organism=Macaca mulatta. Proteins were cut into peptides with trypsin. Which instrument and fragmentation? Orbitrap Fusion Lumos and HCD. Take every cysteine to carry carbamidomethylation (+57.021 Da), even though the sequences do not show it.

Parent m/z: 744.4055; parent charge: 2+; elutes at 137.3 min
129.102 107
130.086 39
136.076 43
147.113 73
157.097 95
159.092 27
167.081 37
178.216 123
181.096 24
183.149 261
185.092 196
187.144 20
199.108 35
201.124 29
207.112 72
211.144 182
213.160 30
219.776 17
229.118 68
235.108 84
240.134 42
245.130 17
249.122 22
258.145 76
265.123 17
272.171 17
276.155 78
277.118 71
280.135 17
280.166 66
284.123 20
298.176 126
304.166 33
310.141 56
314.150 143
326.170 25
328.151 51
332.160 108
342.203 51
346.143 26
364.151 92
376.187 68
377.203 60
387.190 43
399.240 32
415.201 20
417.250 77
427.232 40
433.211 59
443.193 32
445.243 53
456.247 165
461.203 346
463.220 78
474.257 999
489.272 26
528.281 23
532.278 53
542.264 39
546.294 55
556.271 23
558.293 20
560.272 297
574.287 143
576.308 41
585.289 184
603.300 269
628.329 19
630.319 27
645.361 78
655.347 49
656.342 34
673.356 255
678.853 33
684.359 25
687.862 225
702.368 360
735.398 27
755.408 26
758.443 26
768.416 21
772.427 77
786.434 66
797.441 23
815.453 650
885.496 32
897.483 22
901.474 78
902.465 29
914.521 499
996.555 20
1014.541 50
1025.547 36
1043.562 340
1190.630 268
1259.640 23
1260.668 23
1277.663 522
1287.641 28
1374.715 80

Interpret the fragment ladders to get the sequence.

A precursor at m/z 744.4055 with charge 2+ means a neutral mass of 1486.796 Da.

y ladder as read from the C-terminus, with water plus a proton (19.018) as the base:
y1 147.113: +128.095 = K
y2 276.155: +129.042 = E
y3 377.203: +101.048 = T
y4 474.257: +97.054 = P
y5 603.300: +129.043 = E
y6 702.368: +99.068 = V
y7 815.453: +113.085 = L/I
y8 914.521: +99.068 = V
y9 1043.562: +129.041 = E
y10 1190.630: +147.068 = F
y11 1277.663: +87.033 = S
y12 1374.715: +97.052 = P
Whole peptide (MH+) minus the last y ion: 113.09 = L/I

Beginning at a proton (1.007), read the b ions from the N-terminus:
b2 211.144: +210.137 = possibly L/I + P
b3 298.176: +87.032 = S
b4 445.243: +147.067 = F
b5 574.287: +129.044 = E
b6 673.356: +99.069 = V
b7 786.434: +113.078 = L/I
b9 1014.541: +228.107 = possibly D + L/I, or E + V, or M + P

Answer: the peptide is LPSFEVIVEPTEK, with calculated mass 1486.792 Da. The ladders do not distinguish L from I.

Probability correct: 0.99
Annotation:
y1-H2O	129.102
y1-NH3	130.086
y1	147.113
int. PS-CO	157.097
int. PS-H2O	167.081
int. PT-H2O	181.096
a2	183.149
int. PS	185.092
int. PT	199.108
int. EV-CO	201.124
int. SF-CO	207.112
b2	211.144
int. VI	213.160
int. EV	229.118
int. SF	235.108
int. FE-CO	249.122
y2-H2O	258.145
y2	276.155
int. FE	277.118
b3-H2O	280.166
b3	298.176
int. EPT-H2O	310.141
int. PSF-H2O	314.150
int. VEP	326.170
int. EPT	328.151
int. PSF	332.160
int. EVI	342.203
int. SFE	364.151
int. FEV	376.187
y3	377.203
a4	417.250
b4-H2O	427.232
b4	445.243
y4-H2O	456.247
int. PSFE	461.203
int. SFEV	463.220
y4	474.257
int. FEVI	489.272
a5	546.294
b5-H2O	556.271
int. PSFEV	560.272
b5	574.287
y5-H2O	585.289
y5	603.300
a6	645.361
b6-H2O	655.347
b6	673.356
y12-H2O++	678.853
y6-H2O	684.359
y12++	687.862
y6	702.368
prec-H2O++	735.398
a7	758.443
b7	786.434
y7-H2O	797.441
y7	815.453
y8-NH3	897.483
y8	914.521
b9	1014.541
y9-H2O	1025.547
y9	1043.562
y10	1190.630
y11-H2O	1259.640
y11	1277.663
y12	1374.715